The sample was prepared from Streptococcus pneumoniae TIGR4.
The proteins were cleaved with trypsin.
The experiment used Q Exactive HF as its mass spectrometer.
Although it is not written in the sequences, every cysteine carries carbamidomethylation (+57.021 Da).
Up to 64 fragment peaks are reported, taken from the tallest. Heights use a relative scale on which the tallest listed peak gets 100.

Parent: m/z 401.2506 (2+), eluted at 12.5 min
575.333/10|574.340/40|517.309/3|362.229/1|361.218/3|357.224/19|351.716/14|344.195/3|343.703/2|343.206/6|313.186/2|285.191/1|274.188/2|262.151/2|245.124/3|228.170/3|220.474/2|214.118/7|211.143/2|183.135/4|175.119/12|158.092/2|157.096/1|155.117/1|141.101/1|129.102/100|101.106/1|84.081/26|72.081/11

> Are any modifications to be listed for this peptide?
None.

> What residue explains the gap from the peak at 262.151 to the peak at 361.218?
The residue matching the gap of 99.067 is valine (V), residue mass 99.068.

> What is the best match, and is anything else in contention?
VKGGVVSR (confidence 0.99)

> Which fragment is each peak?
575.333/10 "unknown"|574.340/40 "unknown"|517.309/3 "y5"|362.229/1 "unknown"|361.218/3 "y3"|357.224/19 "unknown"|351.716/14 "y7++"|344.195/3 "y3-NH3"|343.703/2 "unknown"|343.206/6 "y3-H2O"|313.186/2 "GGVV internal"|285.191/1 "b3"|274.188/2 "unknown"|262.151/2 "y2"|245.124/3 "y2-NH3"|228.170/3 "b2"|220.474/2 "unknown"|214.118/7 "GGV internal"|211.143/2 "b2-NH3"|183.135/4 "unknown"|175.119/12 "y1"|158.092/2 "y1-NH3"|157.096/1 "unknown"|155.117/1 "unknown"|141.101/1 "unknown"|129.102/100 "unknown"|101.106/1 "immonium K"|84.081/26 "immonium K-NH3"|72.081/11 "immonium V"

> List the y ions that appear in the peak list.
y1, y2, y3, y5 and y7.

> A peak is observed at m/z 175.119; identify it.
Peak at m/z 175.119, assigned y1: the last residue (R), charge 1+.